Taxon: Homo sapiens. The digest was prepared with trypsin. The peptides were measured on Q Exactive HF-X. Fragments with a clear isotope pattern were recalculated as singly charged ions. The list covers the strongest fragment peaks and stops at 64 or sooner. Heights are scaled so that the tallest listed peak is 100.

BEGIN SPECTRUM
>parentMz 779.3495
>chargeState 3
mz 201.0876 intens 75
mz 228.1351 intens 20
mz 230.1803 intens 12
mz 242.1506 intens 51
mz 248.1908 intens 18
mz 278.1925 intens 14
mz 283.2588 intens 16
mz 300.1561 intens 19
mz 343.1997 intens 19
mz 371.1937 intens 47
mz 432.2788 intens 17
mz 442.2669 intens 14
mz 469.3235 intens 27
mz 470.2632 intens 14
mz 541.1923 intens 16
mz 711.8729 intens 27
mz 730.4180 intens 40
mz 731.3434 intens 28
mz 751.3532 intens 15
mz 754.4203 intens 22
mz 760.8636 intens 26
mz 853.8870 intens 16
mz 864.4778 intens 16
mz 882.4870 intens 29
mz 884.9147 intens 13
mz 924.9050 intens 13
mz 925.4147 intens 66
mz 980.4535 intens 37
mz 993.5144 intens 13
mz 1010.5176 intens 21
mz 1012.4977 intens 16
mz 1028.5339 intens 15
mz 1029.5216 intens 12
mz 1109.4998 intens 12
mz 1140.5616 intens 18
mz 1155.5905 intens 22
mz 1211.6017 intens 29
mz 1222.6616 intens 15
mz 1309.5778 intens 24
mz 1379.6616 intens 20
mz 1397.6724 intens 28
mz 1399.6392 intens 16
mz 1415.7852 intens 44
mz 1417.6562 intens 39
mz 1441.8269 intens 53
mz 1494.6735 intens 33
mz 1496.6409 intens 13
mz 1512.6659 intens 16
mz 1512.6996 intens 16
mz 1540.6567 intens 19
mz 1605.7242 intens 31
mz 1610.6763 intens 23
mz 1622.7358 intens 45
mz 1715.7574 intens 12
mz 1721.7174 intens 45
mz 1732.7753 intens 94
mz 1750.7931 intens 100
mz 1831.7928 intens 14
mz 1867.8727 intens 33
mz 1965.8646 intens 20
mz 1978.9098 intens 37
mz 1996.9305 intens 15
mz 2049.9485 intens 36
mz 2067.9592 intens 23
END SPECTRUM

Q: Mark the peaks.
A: 283.2588 (y2); 469.3235 (y4); 751.3532 (y6); 980.4535 (y9); 1109.4998 (y10); 1309.5778 (y12); 1610.6763 (y15); 1965.8646 (y18); 242.1506 (b3); 371.1937 (b4); 470.2632 (b5); 754.4203 (y7-H3PO4); 882.4870 (y9-H3PO4); 1140.5616 (y11-H3PO4); 1211.6017 (y12-H3PO4); 1397.6724 (y14-H3PO4); 1512.6996 (y15-H3PO4); 1721.7174 (y16-NH3); 884.9147 (y17-H3PO4++); 1867.8727 (y18-H3PO4); 1996.9305 (y19-H3PO4); 2067.9592 (y20-H3PO4); 343.1997 (a4); 442.2669 (a5); 300.1561 (AEV internal)

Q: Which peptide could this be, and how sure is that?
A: GLAEVQQDGEAEEGATS(+79.97)DGEK(+4.03)K(+4.03) - 0.90 or GLAEVQQDGEAEEGAT(+79.97)SDGEK(+4.03)K(+4.03) - 0.10
These differ only in where the modification sits.

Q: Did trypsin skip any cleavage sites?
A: It has none.

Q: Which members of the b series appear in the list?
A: b3, b4 and b5.